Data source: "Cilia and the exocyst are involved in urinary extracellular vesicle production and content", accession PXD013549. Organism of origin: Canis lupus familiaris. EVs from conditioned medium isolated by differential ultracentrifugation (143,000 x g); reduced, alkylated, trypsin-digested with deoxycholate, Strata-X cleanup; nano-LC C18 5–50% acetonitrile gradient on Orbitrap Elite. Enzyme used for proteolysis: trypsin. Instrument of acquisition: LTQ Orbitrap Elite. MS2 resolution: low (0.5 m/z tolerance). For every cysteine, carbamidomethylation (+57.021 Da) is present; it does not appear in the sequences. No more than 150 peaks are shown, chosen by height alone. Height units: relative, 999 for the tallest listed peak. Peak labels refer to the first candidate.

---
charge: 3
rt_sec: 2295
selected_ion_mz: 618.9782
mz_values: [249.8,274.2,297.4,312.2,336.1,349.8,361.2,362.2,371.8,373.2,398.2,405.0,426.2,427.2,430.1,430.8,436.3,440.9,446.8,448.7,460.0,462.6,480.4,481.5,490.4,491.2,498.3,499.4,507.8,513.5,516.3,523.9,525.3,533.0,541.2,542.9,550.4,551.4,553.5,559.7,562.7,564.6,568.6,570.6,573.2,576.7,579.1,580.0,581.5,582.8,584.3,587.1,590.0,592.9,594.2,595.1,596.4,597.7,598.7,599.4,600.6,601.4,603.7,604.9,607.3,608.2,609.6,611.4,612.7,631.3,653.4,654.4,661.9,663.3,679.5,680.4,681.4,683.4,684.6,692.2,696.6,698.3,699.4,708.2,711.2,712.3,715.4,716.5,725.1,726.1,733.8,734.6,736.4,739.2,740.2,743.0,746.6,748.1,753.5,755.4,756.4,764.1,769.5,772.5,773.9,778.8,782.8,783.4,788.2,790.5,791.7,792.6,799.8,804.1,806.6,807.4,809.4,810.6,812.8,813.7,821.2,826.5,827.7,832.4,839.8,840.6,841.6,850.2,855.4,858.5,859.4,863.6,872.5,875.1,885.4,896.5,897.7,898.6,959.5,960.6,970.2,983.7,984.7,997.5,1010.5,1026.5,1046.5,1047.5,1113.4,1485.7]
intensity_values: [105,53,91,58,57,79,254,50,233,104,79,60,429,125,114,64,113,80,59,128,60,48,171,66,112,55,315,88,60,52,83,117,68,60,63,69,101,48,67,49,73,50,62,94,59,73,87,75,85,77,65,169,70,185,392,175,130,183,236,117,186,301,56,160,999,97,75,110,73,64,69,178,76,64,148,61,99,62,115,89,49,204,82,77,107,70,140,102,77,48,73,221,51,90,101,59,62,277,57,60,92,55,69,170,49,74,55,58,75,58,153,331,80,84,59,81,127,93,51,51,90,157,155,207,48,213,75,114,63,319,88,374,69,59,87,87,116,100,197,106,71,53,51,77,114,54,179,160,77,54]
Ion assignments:
  274.2 y2 +VR
  361.2 y3 +S
  498.3 y4 +H
  249.8 y4++
  611.4 y5 +L
  698.3 y6 +S
  858.5 y7 +C
  959.5 y8 +T
  480.4 y8++
  1046.5 y9 +S
  523.9 y9++
  631.3 y11++ +SQ
  715.4 y13++ +PA
  850.2 y16++ +TPA
  426.2 b4
  594.2 b6 +PA
  681.4 b7 +S
  809.4 b8 +Q
  896.5 b9 +S
  448.7 b9++
  997.5 b10 +T
  679.5 b13++ +CSL
  748.1 b14++ +H
  663.3 b7-H2O
  490.4 b10-H2O++
  362.2 y3 isotope
  427.2 b4 isotope
  595.1 b6 isotope
  699.4 y6 isotope
  859.4 y7 isotope
  960.6 y8 isotope
Rank 1: RTPAPASQSTCSLHSVR (confidence 0.90)
Intensity explained: 29%
Bond coverage: 12 of 16
Precursor neutral mass: 1853.913 Da
Order taken from the database: T2-A4, P5-A6, V16-R17